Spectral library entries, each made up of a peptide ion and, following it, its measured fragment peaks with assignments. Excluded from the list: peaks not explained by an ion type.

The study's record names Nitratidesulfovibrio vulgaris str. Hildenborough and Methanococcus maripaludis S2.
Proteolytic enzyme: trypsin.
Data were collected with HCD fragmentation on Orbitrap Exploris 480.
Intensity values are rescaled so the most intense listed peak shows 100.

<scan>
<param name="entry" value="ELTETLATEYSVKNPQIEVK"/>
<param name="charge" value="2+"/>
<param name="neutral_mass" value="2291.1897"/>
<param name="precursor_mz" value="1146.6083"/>
<msms>
<Peak mass="215.139" rel="17" assignment="a2"/>
<Peak mass="243.134" rel="17" assignment="b2"/>
<Peak mass="246.182" rel="24" assignment="y2"/>
<Peak mass="326.171" rel="22" assignment="b3-H2O"/>
<Peak mass="344.182" rel="15" assignment="b3"/>
<Peak mass="357.214" rel="19" assignment="y3-H2O"/>
<Peak mass="375.224" rel="32" assignment="y3"/>
<Peak mass="455.214" rel="17" assignment="b4-H2O"/>
<Peak mass="488.310" rel="19" assignment="y4"/>
<Peak mass="556.262" rel="45" assignment="b5-H2O"/>
<Peak mass="574.272" rel="31" assignment="b5"/>
<Peak mass="669.346" rel="34" assignment="b6-H2O"/>
<Peak mass="687.357" rel="19" assignment="b6"/>
<Peak mass="713.420" rel="100" assignment="y6"/>
<Peak mass="740.385" rel="25" assignment="b7-H2O"/>
<Peak mass="758.395" rel="21" assignment="b7"/>
<Peak mass="827.464" rel="52" assignment="y7"/>
<Peak mass="841.433" rel="19" assignment="b8-H2O"/>
<Peak mass="910.504" rel="15" assignment="y16²⁺"/>
<Peak mass="955.559" rel="49" assignment="y8"/>
<Peak mass="970.475" rel="19" assignment="b9-H2O"/>
<Peak mass="1025.540" rel="19" assignment="y18²⁺"/>
<Peak mass="1026.045" rel="26" assignment="y18²⁺+i"/>
<Peak mass="1054.625" rel="19" assignment="y9"/>
<Peak mass="1137.608" rel="35" assignment="precursor-H2O²⁺"/>
<Peak mass="1138.099" rel="75" assignment="precursor-NH3²⁺"/>
<Peak mass="1141.660" rel="46" assignment="y10"/>
<Peak mass="1304.720" rel="45" assignment="y11"/>
<Peak mass="1433.767" rel="33" assignment="y12"/>
<Peak mass="1534.815" rel="52" assignment="y13"/>
<Peak mass="1535.818" rel="54" assignment="y13+i"/>
<Peak mass="1579.784" rel="16" assignment="b14"/>
<Peak mass="1605.851" rel="47" assignment="y14"/>
</msms>
</scan>
Est. probability: 99%

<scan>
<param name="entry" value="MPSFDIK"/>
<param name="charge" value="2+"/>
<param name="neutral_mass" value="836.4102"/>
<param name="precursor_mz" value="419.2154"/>
<msms>
<Peak mass="104.053" rel="100" assignment="Imm-M"/>
<Peak mass="120.082" rel="4" assignment="Imm-F"/>
<Peak mass="129.103" rel="20" assignment="y1-H2O"/>
<Peak mass="130.087" rel="7" assignment="y1-NH3"/>
<Peak mass="147.113" rel="26" assignment="y1"/>
<Peak mass="157.097" rel="5" assignment="internal PS-CO"/>
<Peak mass="185.093" rel="9" assignment="internal PS"/>
<Peak mass="201.105" rel="7" assignment="a2"/>
<Peak mass="229.100" rel="4" assignment="b2"/>
<Peak mass="235.108" rel="3" assignment="internal SF"/>
<Peak mass="242.187" rel="5" assignment="y2-H2O"/>
<Peak mass="260.198" rel="55" assignment="y2"/>
<Peak mass="314.154" rel="4" assignment="internal PSF-H2O"/>
<Peak mass="316.133" rel="3" assignment="b3"/>
<Peak mass="332.162" rel="3" assignment="internal PSF"/>
<Peak mass="350.136" rel="14" assignment="internal SFD"/>
<Peak mass="353.693" rel="42" assignment="y6²⁺"/>
<Peak mass="375.225" rel="8" assignment="y3"/>
<Peak mass="447.189" rel="81" assignment="internal PSFD"/>
<Peak mass="463.218" rel="2" assignment="internal SFDI"/>
<Peak mass="522.295" rel="11" assignment="y4"/>
<Peak mass="560.277" rel="13" assignment="internal PSFDI"/>
<Peak mass="591.313" rel="2" assignment="y5-H2O"/>
<Peak mass="609.327" rel="43" assignment="y5"/>
<Peak mass="688.370" rel="6" assignment="y6-H2O"/>
<Peak mass="706.379" rel="100" assignment="y6"/>
</msms>
</scan>
Est. probability: 99%

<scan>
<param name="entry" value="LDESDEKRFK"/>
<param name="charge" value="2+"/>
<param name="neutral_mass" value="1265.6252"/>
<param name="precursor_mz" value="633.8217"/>
<msms>
<Peak mass="102.055" rel="6" assignment="Imm-E"/>
<Peak mass="129.102" rel="100" assignment="y1-H2O"/>
<Peak mass="147.113" rel="7" assignment="y1"/>
<Peak mass="201.124" rel="14" assignment="a2"/>
<Peak mass="229.119" rel="36" assignment="b2"/>
<Peak mass="245.078" rel="8" assignment="internal DE"/>
<Peak mass="358.162" rel="10" assignment="b3"/>
<Peak mass="446.242" rel="11" assignment="y7-H2O²⁺"/>
<Peak mass="450.284" rel="14" assignment="y3"/>
<Peak mass="455.244" rel="24" assignment="y7²⁺"/>
<Peak mass="510.760" rel="41" assignment="y8-H2O²⁺"/>
<Peak mass="519.766" rel="79" assignment="y8²⁺"/>
<Peak mass="560.768" rel="7" assignment="b9²⁺"/>
<Peak mass="568.274" rel="12" assignment="y9-H2O²⁺"/>
<Peak mass="577.279" rel="72" assignment="y9²⁺"/>
<Peak mass="578.379" rel="21" assignment="y4"/>
<Peak mass="624.816" rel="54" assignment="precursor-H2O²⁺"/>
<Peak mass="707.422" rel="23" assignment="y5"/>
<Peak mass="822.450" rel="21" assignment="y6"/>
<Peak mass="909.482" rel="45" assignment="y7"/>
<Peak mass="1020.520" rel="6" assignment="y8-H2O"/>
<Peak mass="1038.523" rel="30" assignment="y8"/>
<Peak mass="1153.552" rel="22" assignment="y9"/>
</msms>
</scan>
Est. probability: 99%

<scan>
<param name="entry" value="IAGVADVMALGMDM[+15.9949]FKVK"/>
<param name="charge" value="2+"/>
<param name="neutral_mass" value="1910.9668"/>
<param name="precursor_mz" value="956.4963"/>
<msms>
<Peak mass="120.081" rel="37" assignment="Imm-F"/>
<Peak mass="129.103" rel="100" assignment="y1-H2O"/>
<Peak mass="147.113" rel="18" assignment="y1"/>
<Peak mass="157.134" rel="21" assignment="a2"/>
<Peak mass="185.129" rel="26" assignment="b2"/>
<Peak mass="228.136" rel="20" assignment="internal AGV"/>
<Peak mass="242.151" rel="48" assignment="b3"/>
<Peak mass="299.173" rel="24" assignment="internal AGVA"/>
<Peak mass="313.226" rel="35" assignment="a4"/>
<Peak mass="341.225" rel="21" assignment="b4"/>
<Peak mass="343.162" rel="15" assignment="internal GVAD"/>
<Peak mass="527.290" rel="22" assignment="b6"/>
<Peak mass="626.349" rel="14" assignment="b7"/>
<Peak mass="668.387" rel="19" assignment="y5"/>
<Peak mass="828.432" rel="16" assignment="b9"/>
<Peak mass="971.476" rel="72" assignment="y8"/>
<Peak mass="1084.560" rel="47" assignment="y9"/>
<Peak mass="1155.602" rel="53" assignment="y10"/>
<Peak mass="1286.635" rel="68" assignment="y11"/>
<Peak mass="1385.720" rel="23" assignment="y12"/>
<Peak mass="1500.732" rel="26" assignment="y13"/>
<Peak mass="1501.743" rel="26" assignment="y13+i"/>
<Peak mass="1571.773" rel="29" assignment="y14"/>
</msms>
</scan>
Est. probability: 98%

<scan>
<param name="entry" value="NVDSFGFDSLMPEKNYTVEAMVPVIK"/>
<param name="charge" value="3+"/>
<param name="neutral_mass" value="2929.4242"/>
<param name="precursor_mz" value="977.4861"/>
<msms>
<Peak mass="120.081" rel="12" assignment="Imm-F"/>
<Peak mass="129.102" rel="33" assignment="y1-H2O"/>
<Peak mass="136.076" rel="11" assignment="Imm-Y"/>
<Peak mass="147.113" rel="9" assignment="y1"/>
<Peak mass="186.124" rel="100" assignment="a2"/>
<Peak mass="197.129" rel="12" assignment="internal VP"/>
<Peak mass="214.119" rel="36" assignment="b2"/>
<Peak mass="260.198" rel="12" assignment="y2"/>
<Peak mass="329.146" rel="16" assignment="b3"/>
<Peak mass="355.200" rel="9" assignment="internal PEK"/>
<Peak mass="416.179" rel="9" assignment="b4"/>
<Peak mass="456.320" rel="90" assignment="y4"/>
<Peak mass="555.387" rel="10" assignment="y5"/>
<Peak mass="686.425" rel="8" assignment="y6"/>
<Peak mass="757.469" rel="11" assignment="y7"/>
<Peak mass="859.471" rel="24" assignment="y15²⁺"/>
<Peak mass="886.514" rel="16" assignment="y8"/>
<Peak mass="924.989" rel="8" assignment="y16²⁺"/>
<Peak mass="985.581" rel="13" assignment="y9"/>
<Peak mass="1025.048" rel="9" assignment="y18²⁺"/>
<Peak mass="1082.546" rel="11" assignment="y19²⁺"/>
<Peak mass="1086.612" rel="14" assignment="y10"/>
<Peak mass="1184.605" rel="23" assignment="y21²⁺"/>
<Peak mass="1359.173" rel="29" assignment="y24²⁺"/>
<Peak mass="1363.731" rel="8" assignment="y12"/>
<Peak mass="1717.910" rel="11" assignment="y15"/>
</msms>
</scan>
Est. probability: 99%

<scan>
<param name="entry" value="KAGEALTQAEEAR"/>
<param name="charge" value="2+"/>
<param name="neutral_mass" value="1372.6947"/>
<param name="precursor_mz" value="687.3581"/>
<msms>
<Peak mass="101.108" rel="9" assignment="a1"/>
<Peak mass="175.120" rel="14" assignment="y1"/>
<Peak mass="200.140" rel="17" assignment="b2"/>
<Peak mass="246.157" rel="29" assignment="y2"/>
<Peak mass="258.110" rel="12" assignment="internal AGE"/>
<Peak mass="329.146" rel="7" assignment="internal QAE"/>
<Peak mass="368.195" rel="6" assignment="b4-H2O"/>
<Peak mass="375.200" rel="13" assignment="y3"/>
<Peak mass="386.206" rel="14" assignment="b4"/>
<Peak mass="457.241" rel="14" assignment="b5"/>
<Peak mass="504.243" rel="8" assignment="y4"/>
<Peak mass="542.333" rel="9" assignment="a6"/>
<Peak mass="570.327" rel="21" assignment="b6"/>
<Peak mass="575.281" rel="19" assignment="y5"/>
<Peak mass="671.378" rel="7" assignment="b7"/>
<Peak mass="678.352" rel="29" assignment="precursor-H2O²⁺"/>
<Peak mass="678.847" rel="44" assignment="precursor-NH3²⁺"/>
<Peak mass="703.340" rel="27" assignment="y6"/>
<Peak mass="799.434" rel="6" assignment="b8"/>
<Peak mass="804.388" rel="84" assignment="y7"/>
<Peak mass="917.473" rel="56" assignment="y8"/>
<Peak mass="971.485" rel="7" assignment="y9-NH3"/>
<Peak mass="988.508" rel="65" assignment="y9"/>
<Peak mass="999.515" rel="8" assignment="b10"/>
<Peak mass="1117.553" rel="15" assignment="y10"/>
<Peak mass="1128.557" rel="17" assignment="b11"/>
<Peak mass="1174.574" rel="100" assignment="y11"/>
<Peak mass="1245.613" rel="95" assignment="y12"/>
</msms>
</scan>
Est. probability: 99%